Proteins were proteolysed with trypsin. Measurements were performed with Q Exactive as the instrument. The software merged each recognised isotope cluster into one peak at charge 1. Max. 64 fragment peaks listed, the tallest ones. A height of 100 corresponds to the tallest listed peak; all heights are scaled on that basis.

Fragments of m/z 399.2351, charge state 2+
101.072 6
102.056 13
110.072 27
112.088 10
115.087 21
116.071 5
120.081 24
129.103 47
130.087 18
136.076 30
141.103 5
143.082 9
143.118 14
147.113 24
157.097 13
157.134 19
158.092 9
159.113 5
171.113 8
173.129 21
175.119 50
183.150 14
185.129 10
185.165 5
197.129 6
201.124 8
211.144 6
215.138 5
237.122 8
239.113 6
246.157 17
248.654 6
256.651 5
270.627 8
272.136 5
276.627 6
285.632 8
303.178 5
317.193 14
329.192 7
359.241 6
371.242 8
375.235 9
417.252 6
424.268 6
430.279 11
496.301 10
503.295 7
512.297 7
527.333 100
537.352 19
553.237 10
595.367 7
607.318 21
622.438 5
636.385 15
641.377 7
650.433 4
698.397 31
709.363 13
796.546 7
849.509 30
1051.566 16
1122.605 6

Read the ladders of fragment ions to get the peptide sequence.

In neutral form, the 2+ precursor at m/z 399.2351 has a mass of 796.456 Da.

y ions: C-terminus first, starting mass water plus a proton (19.018):
y1 175.119: +156.101 = R
y2 246.157: +71.038 = A
y3 317.193: +71.036 = A
y4 430.279: +113.086 = L/I
y5 527.333: +97.054 = P
y6 641.377: +114.044 = N
y7 698.397: +57.020 = G
Step from the final y ion to the whole peptide (MH+): 99.07 = V

Matched to VGNPIAAR, 796.456 Da calc. The steps do not tell L from I, so the letters chosen there are not shown by the ladders.

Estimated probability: 0.99
Annotated peaks: 112.088 [imm(R-NH3)], 129.103 [a2], 157.097 [b2], 158.092 [y1-NH3], 175.119 [y1], 246.157 [y2], 317.193 [y3], 430.279 [y4], 527.333 [y5], 641.377 [y6], 698.397 [y7]